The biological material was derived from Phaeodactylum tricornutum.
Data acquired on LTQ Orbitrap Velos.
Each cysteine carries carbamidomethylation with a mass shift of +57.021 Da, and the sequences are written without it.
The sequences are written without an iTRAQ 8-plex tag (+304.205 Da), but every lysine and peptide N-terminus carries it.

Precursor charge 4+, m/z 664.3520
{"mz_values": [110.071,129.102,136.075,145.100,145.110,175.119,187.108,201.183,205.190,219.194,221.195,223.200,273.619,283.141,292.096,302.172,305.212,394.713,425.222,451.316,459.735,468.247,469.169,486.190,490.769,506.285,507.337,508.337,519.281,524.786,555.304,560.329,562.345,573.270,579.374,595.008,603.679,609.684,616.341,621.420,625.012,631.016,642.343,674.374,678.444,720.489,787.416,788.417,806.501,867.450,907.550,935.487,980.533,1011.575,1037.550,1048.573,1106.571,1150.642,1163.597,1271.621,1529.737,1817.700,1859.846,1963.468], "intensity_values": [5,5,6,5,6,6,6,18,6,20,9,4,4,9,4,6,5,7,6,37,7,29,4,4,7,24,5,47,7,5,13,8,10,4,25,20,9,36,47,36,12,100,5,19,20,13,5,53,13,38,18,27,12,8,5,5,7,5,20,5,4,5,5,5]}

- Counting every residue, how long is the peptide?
  It contains 21 residues.

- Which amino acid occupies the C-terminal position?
  Lysine, K.

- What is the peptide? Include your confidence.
  GGSPANFLDVGGGANETQVQK (0.99)

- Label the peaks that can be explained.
  451.32  y1
579.37  y2
678.44  y3
806.50  y4
907.55  y5
1150.64  y7
506.29  b3
674.37  b5
788.42  b6
935.49  b7
1048.57  b8
1163.60  b9
562.35  y2-NH3
283.14  int PAN
305.21  cleaved tag

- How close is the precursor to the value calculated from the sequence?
  m/z calculated: 664.3553. Resulting error: -5.0 ppm.

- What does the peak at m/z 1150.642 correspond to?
  m/z: 1150.642 | Ion: y7 | Description: the last 7 residues (NETQVQK), charge 1+

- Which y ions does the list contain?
  y1, y2, y3, y4, y5 and y7.